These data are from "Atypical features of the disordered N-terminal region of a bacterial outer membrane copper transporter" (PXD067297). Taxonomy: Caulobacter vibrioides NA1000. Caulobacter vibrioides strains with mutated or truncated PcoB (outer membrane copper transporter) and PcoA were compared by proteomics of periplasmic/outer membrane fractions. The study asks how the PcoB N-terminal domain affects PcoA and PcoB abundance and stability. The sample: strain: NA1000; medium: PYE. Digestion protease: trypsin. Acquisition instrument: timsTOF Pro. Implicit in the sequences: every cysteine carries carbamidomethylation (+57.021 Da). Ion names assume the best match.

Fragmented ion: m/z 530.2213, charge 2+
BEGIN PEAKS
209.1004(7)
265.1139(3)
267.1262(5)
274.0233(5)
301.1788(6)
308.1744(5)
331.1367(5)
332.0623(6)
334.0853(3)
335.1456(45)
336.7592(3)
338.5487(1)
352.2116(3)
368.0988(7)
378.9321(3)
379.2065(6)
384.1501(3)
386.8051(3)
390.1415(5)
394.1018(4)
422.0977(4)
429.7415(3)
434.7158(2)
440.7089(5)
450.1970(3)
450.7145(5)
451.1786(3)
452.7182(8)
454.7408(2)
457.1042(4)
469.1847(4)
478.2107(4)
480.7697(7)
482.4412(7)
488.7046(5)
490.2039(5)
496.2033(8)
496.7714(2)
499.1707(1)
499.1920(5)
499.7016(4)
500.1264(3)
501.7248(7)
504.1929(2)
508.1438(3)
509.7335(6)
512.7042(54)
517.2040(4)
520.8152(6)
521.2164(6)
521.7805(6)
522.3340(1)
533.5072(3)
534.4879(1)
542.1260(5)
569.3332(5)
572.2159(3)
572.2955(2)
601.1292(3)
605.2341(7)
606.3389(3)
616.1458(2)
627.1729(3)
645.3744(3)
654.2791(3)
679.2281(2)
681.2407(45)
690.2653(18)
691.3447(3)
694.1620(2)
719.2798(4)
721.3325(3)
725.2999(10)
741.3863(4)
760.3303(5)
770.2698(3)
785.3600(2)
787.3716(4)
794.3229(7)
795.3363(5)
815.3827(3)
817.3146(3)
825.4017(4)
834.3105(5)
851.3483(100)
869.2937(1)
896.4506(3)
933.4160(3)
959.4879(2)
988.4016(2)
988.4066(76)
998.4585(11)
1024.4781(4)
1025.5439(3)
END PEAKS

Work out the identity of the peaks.
m/z 335.1456: y2 +CR
m/z 521.2164: y4 +AD
m/z 681.2407: y5 +C
m/z 794.3229: y6 +L
m/z 851.3483: y7 +G
m/z 988.4066: y8 +H
m/z 209.1004: b2 +AH
m/z 379.2065: b4 +GL
m/z 725.2999: b7 +CAD
m/z 504.1929: y4-NH3
m/z 834.3105: y7-NH3

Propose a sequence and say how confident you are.
1) AHGLCADCR (98%)

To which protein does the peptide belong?
Zinc uptake regulation protein (CCNA_00362, A0A0H3C4D3), residues 152 to 160.

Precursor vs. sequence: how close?
m/z (calc) = 530.2266; error = -9.9 ppm.